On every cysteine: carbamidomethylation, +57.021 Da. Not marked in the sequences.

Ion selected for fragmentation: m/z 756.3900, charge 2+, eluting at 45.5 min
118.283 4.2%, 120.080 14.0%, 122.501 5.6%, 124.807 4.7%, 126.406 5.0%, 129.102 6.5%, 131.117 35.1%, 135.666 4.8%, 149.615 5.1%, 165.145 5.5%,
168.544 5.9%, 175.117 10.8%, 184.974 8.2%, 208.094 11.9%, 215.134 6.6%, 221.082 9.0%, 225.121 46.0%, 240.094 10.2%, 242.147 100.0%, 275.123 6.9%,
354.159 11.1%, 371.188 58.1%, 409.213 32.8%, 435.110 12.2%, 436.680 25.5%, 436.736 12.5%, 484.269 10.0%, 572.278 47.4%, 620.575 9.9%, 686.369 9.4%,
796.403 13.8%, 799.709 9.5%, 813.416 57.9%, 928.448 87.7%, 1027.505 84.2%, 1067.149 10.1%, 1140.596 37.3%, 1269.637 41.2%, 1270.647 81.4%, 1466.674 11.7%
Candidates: {"LQELVDQLYSFR at M+1": "highly likely, 90%"}
Elemental formula: C69H107N17O21
Backbone bonds with an ion: 8 of 11
From protein: Tetratricopeptide repeat protein 5 (TTC5, Q8N0Z6)
Protein positions: 16-27
Observed mass: 1510.765 Da (M+1 peak)
Order taken from the database: L1-Q2, Q7-L8, S10-F11
Marked peaks: 242.147 b_2, 928.448 y_7, 1027.505 y_8, 1270.647 y_10 iso1, 371.188 b_3, 813.416 y_6, 572.278 y_4, 225.121 b_2-NH3, 1269.637 y_10, 1140.596 y_9, 409.213 y_3, 120.080 Imm-F, 796.403 y_6-NH3, 354.159 b_3-NH3, 175.117 y_1, 484.269 b_4

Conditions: The material is from Homo sapiens. Peptides were produced with trypsin as the protease. Ions fragmented via HCD.